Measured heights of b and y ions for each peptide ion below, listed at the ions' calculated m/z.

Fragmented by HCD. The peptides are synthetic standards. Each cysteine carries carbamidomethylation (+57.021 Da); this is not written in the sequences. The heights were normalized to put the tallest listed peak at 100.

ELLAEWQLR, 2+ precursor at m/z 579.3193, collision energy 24
175.119 12 y1
243.134 60 b2
288.203 14 y2
356.218 20 b3
366.195 2 y5 2+
401.714 7 y6 2+
416.262 24 y3
427.255 7 b4
458.256 31 y7 2+
514.798 4 y8 2+
556.298 6 b5
602.341 73 y4
731.383 76 y5
742.377 1 b6
802.421 100 y6
870.436 1 b7
915.505 58 y7

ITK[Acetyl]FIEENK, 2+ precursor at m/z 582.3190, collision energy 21
147.113 8 y1
215.139 49 b2
261.156 20 y2
385.245 26 b3
390.198 17 y3
475.253 86 y7 2+
519.241 37 y4
525.777 100 y8 2+
532.313 24 b4
632.325 34 y5
645.397 15 b5
774.440 8 b6
779.393 70 y6
903.482 5 b7
949.499 59 y7
1017.525 3 b8
1050.547 22 y8

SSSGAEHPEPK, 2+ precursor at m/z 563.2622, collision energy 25
147.113 7 y1
175.071 20 b2
244.166 85 y2
404.203 3 y7 2+
432.714 27 y8 2+
470.261 68 y4
476.230 100 y9 2+
519.205 4 b6
519.746 30 y10 2+
607.320 22 y5
656.263 47 b7
736.362 28 y6
807.400 11 y7
864.421 34 y8
882.359 75 b9
951.453 56 y9

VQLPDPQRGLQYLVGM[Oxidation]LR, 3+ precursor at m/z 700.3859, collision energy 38
175.119 10 y1
228.134 100 b2
288.203 2 y2
341.218 9 b3
492.260 7 y4
591.328 7 y5
704.412 3 y6
773.930 57 y13 2+
831.443 2 y14 2+
867.476 3 y7
879.970 16 y15 2+
936.512 5 y16 2+

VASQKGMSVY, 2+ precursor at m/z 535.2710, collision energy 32
171.113 44 b2
182.081 100 y1
258.145 4 b3
281.150 12 y2
395.200 2 b8 2+
571.320 6 b6
684.339 20 y6
702.360 10 b7
789.392 47 b8
812.397 4 y7
888.461 14 b9
899.429 37 y8
970.466 19 y9

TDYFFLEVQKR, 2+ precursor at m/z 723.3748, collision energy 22
175.119 10 y1
217.082 9 b2
303.214 5 y2
380.145 33 b3
431.272 12 y3
460.272 6 y7 2+
527.214 16 b4
530.341 18 y4
533.806 20 y8 2+
615.338 100 y9 2+
659.383 32 y5
672.851 6 y10 2+
674.282 13 b5
772.468 43 y6
787.366 8 b6
916.409 7 b7
919.536 46 y7
1015.477 3 b8
1066.604 18 y8
1229.668 3 y9

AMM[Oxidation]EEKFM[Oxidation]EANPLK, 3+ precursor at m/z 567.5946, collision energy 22
147.113 4 y1
203.085 17 b2
350.120 6 b3
357.250 3 y3
547.289 4 y9 2+
611.810 10 y10 2+
671.372 3 y6
672.767 3 b11 2+
676.332 32 y11 2+
749.849 100 y12 2+
815.370 3 y13 2+
818.408 1 y7